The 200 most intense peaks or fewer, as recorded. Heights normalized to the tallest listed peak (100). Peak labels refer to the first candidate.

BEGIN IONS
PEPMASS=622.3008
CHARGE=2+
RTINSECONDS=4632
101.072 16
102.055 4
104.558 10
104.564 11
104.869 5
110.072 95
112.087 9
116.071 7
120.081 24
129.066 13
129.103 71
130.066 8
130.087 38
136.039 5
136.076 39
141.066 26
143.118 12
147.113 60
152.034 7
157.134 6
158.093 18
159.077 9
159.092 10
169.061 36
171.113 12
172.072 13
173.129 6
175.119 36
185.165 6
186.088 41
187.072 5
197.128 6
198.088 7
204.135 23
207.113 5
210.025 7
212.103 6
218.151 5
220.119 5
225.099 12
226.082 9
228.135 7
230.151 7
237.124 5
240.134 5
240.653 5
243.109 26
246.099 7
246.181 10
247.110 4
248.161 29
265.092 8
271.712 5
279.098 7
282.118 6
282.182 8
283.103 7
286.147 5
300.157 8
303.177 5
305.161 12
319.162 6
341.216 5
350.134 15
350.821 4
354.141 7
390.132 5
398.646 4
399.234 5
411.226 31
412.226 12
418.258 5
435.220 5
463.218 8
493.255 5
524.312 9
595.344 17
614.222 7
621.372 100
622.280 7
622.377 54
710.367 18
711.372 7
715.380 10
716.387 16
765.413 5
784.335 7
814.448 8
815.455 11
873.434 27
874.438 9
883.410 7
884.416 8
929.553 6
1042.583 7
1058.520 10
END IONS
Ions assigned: 101.072 is imm(Q), 129.103 is y1-H2O, 130.087 is y1-NH3, 136.076 is imm(Y), 147.113 is y1, 158.093 is a2, 169.061 is b2-NH3, 186.088 is b2, 225.099 is b3-H2O, 226.082 is b3-NH3, 230.151 is y2-H2O, 243.109 is b3, 248.161 is y2, 300.157 is internal DAI, 350.134 is internal YDA, 354.141 is b4-NH3, 411.226 is y3, 412.226 is y3 13C, 463.218 is internal YDAI, 524.312 is y4, 595.344 is y5, 710.367 is y6, 711.372 is y6 13C, 873.434 is y7, 874.438 is y7 13C, 1058.520 is y9
Candidate: ANGQYDAIYTK, 99%
PTMs: none | Precursor mass error: -0.8 ppm | Matched intensity: 42% | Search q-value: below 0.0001 | Observed mass: 1242.587 Da

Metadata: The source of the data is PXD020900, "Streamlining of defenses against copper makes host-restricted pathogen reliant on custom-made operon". Material from Bordetella bronchiseptica was analysed. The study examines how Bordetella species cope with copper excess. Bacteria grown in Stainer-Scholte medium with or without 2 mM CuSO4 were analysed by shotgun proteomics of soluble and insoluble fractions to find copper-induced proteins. Experimental condition: material: cells; medium: Stainer-Scholte medium. Peptides were produced with trypsin as the protease. Run on Q Exactive.